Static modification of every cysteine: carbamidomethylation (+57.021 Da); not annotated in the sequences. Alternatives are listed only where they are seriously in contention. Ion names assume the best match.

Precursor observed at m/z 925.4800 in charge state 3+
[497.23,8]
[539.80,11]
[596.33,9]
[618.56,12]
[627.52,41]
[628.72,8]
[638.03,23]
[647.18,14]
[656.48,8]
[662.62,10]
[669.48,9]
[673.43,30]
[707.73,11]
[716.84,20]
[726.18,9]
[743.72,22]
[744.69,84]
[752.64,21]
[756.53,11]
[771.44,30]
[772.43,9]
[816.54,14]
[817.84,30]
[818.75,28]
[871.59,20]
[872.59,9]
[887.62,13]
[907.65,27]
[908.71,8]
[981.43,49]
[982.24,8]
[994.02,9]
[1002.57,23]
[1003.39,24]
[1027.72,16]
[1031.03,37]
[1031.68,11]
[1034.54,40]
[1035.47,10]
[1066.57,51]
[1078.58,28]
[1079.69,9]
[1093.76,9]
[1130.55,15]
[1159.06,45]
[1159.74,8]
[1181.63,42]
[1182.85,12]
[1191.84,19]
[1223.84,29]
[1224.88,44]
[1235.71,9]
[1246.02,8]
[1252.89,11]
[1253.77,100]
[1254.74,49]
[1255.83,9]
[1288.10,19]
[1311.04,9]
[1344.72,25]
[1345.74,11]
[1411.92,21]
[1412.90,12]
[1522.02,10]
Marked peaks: 1027.72 -> y9, 1253.77 -> y11 +PE, 627.52 -> y11^2+, 1411.92 -> y13 +SA, 1002.57 -> y19^2+, 656.48 -> b6, 771.44 -> b7 +D, 1078.58 -> b10 +PPI, 539.80 -> b10^2+, 596.33 -> b11^2+ +L, 647.18 -> b12^2+ +T, 726.18 -> b14^2+ +AS, 1522.02 -> b15 +A, 1311.04 -> b25^2+, 1235.71 -> y11-18, 673.43 -> b13-18^2+, 752.64 -> b15-18^2+, 1191.84 -> b23^2+ or b11, 772.43 -> b7 M+1, 1079.69 -> b10 M+1, 1254.74 -> y11 M+1, 1412.90 -> y13 M+1
Top hit: DGFTK[Label:13C(6)15N(2)]VDPPILTASAPEGTSELFHTK[Label:13C(6)15N(2)] (very likely, 90%)
Elemental formula: C112[13C]12H192N26[15N]4O41 | Calculated monoisotopic mass: 2773.4145 Da | Bond coverage: 10 of 25 | Residues whose order the peaks leave open: D1-V6, P8-I10, P16-E17, G18-T25

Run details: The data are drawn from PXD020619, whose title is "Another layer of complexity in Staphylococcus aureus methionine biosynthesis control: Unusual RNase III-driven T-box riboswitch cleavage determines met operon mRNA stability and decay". Species sampled: Staphylococcus aureus subsp. aureus str. Newman. The sample was digested using trypsin. Fragmentation was done with CID. Fragment m/z values are accurate only to about 0.5.